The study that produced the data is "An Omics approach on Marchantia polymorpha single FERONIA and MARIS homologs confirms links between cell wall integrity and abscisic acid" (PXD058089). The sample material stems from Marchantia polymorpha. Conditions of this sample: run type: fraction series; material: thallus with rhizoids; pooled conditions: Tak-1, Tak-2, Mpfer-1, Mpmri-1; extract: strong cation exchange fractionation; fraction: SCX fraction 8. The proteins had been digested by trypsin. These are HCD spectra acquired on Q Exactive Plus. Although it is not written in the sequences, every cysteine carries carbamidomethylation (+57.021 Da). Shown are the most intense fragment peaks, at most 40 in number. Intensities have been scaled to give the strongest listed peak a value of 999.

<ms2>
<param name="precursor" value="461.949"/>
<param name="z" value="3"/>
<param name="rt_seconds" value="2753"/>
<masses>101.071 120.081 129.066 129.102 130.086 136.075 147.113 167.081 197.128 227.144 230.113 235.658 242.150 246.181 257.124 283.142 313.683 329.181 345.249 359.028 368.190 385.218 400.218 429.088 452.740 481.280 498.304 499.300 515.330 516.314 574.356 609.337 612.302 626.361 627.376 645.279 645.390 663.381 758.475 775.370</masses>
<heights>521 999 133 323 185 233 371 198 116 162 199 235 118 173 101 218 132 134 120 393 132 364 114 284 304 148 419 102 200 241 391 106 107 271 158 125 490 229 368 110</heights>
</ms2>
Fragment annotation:
- y1, 147.113
- y2, 246.181
- y3, 345.249
- y5, 574.356
- y6, 645.390
- y7, 758.475
- b3, 385.218
- b4, 498.304
- b5, 626.361
- b5++, 313.683
- y1-H2O, 129.102
- y1-NH3, 130.086
- y6-H2O, 627.376
- b2-H2O++, 120.081
- b3-NH3, 368.190
- b4-NH3, 481.280
- b5-NH3, 609.337
- int. TQ, 230.113
- int. QI, 242.150
- int. QQ, 257.124
- int. TQV, 329.181
- int. ATQV, 400.218
- imm Q, 101.071
Likeliest peptide: KQQIQLATQVVK 0.99
Chemical formula: C61H110N18O18
Calculated mass: 1382.8245 Da
Share of listed intensity explained: 65%
Bonds covered: 8 of 11
Species: Marchantia polymorpha
Measured neutral mass: 1382.825 Da
Residues whose order the peaks leave open: K1-Q3, T8-Q9